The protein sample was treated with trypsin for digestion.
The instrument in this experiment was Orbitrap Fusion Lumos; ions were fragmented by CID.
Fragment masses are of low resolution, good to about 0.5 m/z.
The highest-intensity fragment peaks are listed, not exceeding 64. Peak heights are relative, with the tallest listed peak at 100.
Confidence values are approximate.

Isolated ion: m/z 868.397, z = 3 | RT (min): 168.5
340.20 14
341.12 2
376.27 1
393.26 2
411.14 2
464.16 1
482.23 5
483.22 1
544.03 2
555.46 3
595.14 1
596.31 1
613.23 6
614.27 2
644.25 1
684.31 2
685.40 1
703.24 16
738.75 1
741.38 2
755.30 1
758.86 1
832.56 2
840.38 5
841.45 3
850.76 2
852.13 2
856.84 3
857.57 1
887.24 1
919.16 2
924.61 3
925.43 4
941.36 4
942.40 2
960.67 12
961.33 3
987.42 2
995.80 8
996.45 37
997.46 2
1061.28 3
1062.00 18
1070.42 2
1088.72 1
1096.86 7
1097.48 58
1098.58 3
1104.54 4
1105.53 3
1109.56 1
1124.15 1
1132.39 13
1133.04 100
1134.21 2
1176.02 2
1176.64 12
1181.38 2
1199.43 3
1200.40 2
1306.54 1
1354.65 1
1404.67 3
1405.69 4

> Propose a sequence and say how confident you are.
[TMT6plex]-C[Carbamidomethyl]FGFVTYSNVEEADAAMAASPH
Chance of being right: 99%
Alternatives: none in contention

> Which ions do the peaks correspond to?
1097.48 b18²⁺; 996.45 b16²⁺; 703.24 b10²⁺; 340.20 y3; 1132.39 b19²⁺; 960.67 b15²⁺; 613.23 y6; 482.23 y5; 840.38 b5; 1104.54 b7; 1105.53 b7 M+1; 1199.43 y12; 841.45 b5 M+1; 1404.67 b10; 1200.40 y12 M+1; 614.27 y6 M+1; 411.14 y4; 684.31 y7; 1176.02 b20²⁺; 1070.42 y11; 483.22 y5 M+1; 685.40 y7 M+1

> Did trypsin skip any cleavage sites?
None.

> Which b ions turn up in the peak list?
b5, b7, b10, b15, b16, b18, b19 and b20.

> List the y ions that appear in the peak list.
y3, y4, y5, y6, y7, y11 and y12.

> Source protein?
Heterogeneous nuclear ribonucleoprotein A0 (HNRNPA0, Q13151), residues 49 to 70.